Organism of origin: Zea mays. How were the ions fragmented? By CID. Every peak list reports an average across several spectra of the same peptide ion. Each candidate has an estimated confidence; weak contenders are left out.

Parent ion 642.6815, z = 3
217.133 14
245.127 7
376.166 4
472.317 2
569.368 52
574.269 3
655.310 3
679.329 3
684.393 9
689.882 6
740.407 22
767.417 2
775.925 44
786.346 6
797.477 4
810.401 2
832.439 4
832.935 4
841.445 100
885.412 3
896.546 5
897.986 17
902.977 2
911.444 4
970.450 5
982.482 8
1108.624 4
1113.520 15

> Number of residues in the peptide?
The peptide is 17 residues long.

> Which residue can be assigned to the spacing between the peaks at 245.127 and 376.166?
A residue mass of 131.040, that of methionine (M), matches the observed gap of 131.039.

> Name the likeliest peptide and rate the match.
MIMATNRPDVLDPALLR (prob. 0.99)

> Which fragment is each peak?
{"a2": 217.133, "b2": 245.127, "b3": 376.166, "y4": 472.317, "y5": 569.368, "b12(2+)": 679.329, "y6": 684.393, "y12(2+)": 689.882, "y13(2+)": 740.407, "y14-NH3(2+)": 767.417, "y14(2+)": 775.925, "y7": 797.477, "y15-H2O(2+)": 832.439, "y15-NH3(2+)": 832.935, "y15(2+)": 841.445, "y8": 896.546, "y16(2+)": 897.986, "y10": 1108.624}

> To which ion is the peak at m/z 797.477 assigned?
That's y7 at m/z 797.477, in other words the last 7 residues (LDPALLR), charge 1+.